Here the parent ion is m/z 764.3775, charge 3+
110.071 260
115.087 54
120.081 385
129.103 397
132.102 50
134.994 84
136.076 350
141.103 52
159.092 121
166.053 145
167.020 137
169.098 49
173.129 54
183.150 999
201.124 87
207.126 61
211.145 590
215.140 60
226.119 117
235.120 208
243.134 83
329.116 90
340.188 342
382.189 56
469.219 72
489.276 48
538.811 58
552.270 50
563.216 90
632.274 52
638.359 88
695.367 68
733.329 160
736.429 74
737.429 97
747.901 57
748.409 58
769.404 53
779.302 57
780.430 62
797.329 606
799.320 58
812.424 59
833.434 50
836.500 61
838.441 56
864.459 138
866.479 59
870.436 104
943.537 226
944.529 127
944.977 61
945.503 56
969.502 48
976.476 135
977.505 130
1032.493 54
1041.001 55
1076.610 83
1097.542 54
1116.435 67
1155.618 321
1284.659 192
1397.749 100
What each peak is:
166.053 → y1 +M[Oxidation]
329.116 → y2 +Y
563.216 → y4 +FS
797.329 → y6 +PH
1116.435 → y9 +GFD
870.436 → y15(2+)
976.476 → y17(2+) +PD
1041.001 → y18(2+) +E
1097.542 → y19(2+) +L
211.145 → b2 +PL
340.188 → b3 +E
552.270 → b5 +PD
489.276 → b9(2+)
1076.610 → b10 +V
538.811 → b10(2+)
747.901 → b14(2+)
733.329 → y6-64
838.441 → y15-64(2+)
1032.493 → y18-17(2+)
183.150 → a2
207.126 → PH-28 internal
215.140 → LE-28 internal
235.120 → PH internal
243.134 → LE internal
382.189 → PHF internal
469.219 → PHFS internal
110.071 → imm(H)
120.081 → imm(F)
136.076 → imm(Y)
748.409 → b14(2+) 13C
Putative peptide: PLEPDVRAVVVGFDPHFSYM[Oxidation]
Est. probability: 99%
Mods: oxidation on M20 | Molecular formula: C106H155N25O30S | Mass error: +0.6 ppm | Explained intensity: 61% | Bonds covered: 11 of 19 | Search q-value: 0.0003 | Source protein: Glycerol-3-phosphate phosphatase (PGP, A6NDG6) | Location: 160-179 | Species: Homo sapiens

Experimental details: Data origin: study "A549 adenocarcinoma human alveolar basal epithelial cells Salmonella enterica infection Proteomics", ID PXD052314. Species in the dataset: Escherichia coli and Homo sapiens. Conditions of this sample: strain: A549; material: cells. Sample preparation did not include digestion with a protease. MS instrument: Orbitrap Exploris 480 | fragmentation: HCD.